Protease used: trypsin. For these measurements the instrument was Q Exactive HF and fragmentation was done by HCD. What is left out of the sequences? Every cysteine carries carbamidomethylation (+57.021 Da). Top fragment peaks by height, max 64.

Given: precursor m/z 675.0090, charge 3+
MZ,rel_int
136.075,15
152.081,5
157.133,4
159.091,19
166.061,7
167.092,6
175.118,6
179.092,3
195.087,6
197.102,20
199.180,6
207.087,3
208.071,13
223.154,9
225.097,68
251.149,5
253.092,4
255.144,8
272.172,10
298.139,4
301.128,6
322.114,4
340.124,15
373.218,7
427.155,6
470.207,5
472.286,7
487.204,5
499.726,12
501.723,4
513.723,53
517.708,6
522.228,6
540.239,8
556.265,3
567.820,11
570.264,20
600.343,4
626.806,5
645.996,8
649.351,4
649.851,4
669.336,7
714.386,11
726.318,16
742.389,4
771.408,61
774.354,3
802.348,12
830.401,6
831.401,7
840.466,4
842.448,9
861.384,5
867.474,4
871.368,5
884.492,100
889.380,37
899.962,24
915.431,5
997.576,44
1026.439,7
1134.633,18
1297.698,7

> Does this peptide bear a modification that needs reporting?
The answer is no.

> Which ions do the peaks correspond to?
175.12: y1+, 272.17: y2+, 373.22: y3+, 472.29: y4+, 600.34: y5+, 714.39: y6+, 771.41: y7+, 884.49: y8+, 997.58: y9+, 1134.63: y10+, 567.82: y10++, 1297.70: y11+, 649.35: y11++, 742.39: y12++, 842.45: y14++, 899.96: y15++, 646.00: y16+++, 225.10: b2+, 340.12: b3+, 427.16: b4+, 540.24: b5+, 726.32: b6+, 889.38: b7+, 1026.44: b8+, 513.72: b8++, 570.26: b9++, 626.81: b10++, 255.14: y2-NH3+, 207.09: b2-H2O+, 322.11: b3-H2O+, 522.23: b5-H2O+, 871.37: b7-H2O+, 197.10: a2+, 861.38: a7+, 669.34: parent-NH3+++, 223.15: internal HI-CO, 251.15: internal HI, 253.09: internal HD, 301.13: internal YH, 487.20: internal WYH, 136.08: Imm-Y, 159.09: Imm-W, 649.85: y11++ 13C

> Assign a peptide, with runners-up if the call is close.
1. SHDSLWYHILGNQVTPR, 99%